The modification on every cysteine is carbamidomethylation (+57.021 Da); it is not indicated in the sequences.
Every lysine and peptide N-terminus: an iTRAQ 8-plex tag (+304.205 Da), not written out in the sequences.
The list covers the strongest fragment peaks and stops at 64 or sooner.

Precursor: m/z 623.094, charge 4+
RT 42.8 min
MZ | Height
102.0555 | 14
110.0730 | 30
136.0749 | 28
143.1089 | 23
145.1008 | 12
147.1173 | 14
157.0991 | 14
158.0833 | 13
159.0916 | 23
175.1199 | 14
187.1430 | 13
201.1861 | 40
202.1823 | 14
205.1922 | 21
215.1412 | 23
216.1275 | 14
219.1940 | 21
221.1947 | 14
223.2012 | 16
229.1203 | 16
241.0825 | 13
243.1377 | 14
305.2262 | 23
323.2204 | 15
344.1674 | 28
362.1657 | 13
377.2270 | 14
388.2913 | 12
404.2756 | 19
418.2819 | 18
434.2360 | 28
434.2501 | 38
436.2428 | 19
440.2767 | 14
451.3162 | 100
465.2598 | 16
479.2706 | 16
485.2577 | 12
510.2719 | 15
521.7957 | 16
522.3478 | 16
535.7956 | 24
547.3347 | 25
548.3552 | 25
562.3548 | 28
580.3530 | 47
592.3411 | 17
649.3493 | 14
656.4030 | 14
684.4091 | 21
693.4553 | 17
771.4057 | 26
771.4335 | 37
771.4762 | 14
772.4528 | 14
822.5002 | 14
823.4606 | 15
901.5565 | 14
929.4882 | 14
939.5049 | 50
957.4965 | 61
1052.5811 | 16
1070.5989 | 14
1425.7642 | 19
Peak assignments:
mz,ion
102.06,imm. E
110.07,imm. H
159.09,imm. W
434.25,b1+
451.32,y1+
485.26,internal-EIEL
535.80,b6++
547.33,b2+
562.35,y2-H2O+
580.35,y2+
592.34,b7++
656.40,a3+
684.41,b3+
693.46,y3+
771.43,b4+
822.50,y4+
939.50,b5-H2O+
957.50,b5+
1052.58,b6-H2O+
1070.60,b6+
1425.76,b9+
Peptide: ELHSWIINQEIELEK [90%]
Elemental formula: C99[13C]14H181N27[15N]2O33
Bonds covered: 12 of 14
Protein match: Spectrin repeat containing nuclear envelope protein 2 (SYNE2, A0ABI7ZTI8)
Residues: 1916-1930
Organism: Felis catus

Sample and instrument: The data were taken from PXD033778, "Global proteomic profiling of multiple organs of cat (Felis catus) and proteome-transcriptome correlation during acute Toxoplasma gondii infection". Sample source (organism): Felis catus. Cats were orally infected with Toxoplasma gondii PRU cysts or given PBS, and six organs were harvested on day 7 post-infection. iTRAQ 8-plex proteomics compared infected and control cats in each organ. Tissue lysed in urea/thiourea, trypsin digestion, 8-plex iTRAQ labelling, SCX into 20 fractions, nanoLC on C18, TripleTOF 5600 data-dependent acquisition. Conditions of this sample: time: 7 days post-infection. enzyme=trypsin. Note that the instrument was TripleTOF 5600.